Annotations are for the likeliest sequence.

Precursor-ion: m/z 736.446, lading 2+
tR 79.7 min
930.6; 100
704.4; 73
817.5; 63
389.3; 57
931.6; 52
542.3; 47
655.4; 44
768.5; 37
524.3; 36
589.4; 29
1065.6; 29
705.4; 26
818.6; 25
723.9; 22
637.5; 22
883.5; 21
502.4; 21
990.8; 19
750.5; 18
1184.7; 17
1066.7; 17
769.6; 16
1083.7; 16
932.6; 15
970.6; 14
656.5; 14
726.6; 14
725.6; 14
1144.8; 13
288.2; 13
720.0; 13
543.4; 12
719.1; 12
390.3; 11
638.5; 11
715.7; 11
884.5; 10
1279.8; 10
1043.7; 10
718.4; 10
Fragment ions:
ion	m/z
y2	288.2
y3	389.3
y3 13C	390.3
y4	502.4
b5-18	524.3
b5	542.3
b5 13C	543.4
y5	589.4
b6-18	637.5
b6-18 13C	638.5
b6	655.4
b6 13C	656.5
y6	704.4
y6 13C	705.4
b7-18	750.5
b7	768.5
b7 13C	769.6
y7	817.5
y7 13C	818.6
b8	883.5
b8 13C	884.5
y8	930.6
y8 13C	931.6
b9	970.6
y9	1043.7
b10-18	1065.6
b10-18 13C	1066.7
b10	1083.7
y10	1144.8
b11	1184.7
b12-18	1279.8
Sequence: VEVTILIDSITLR
Reliability: 90%
Alternative assignments: none close
Modifications: none
Calculated mass: 1470.8657 Da
Explained intensity: 87%
Cleavages seen: 9 of 12
Residues the ladder does not order: V1-V3, L12-R13

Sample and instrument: The study covers Streptococcus agalactiae FSL S3-026 and Streptococcus dysgalactiae subsp. equisimilis SK1249. The protein sample was treated with trypsin for digestion. Low-resolution MS/MS; allow 0.5 m/z on fragment masses.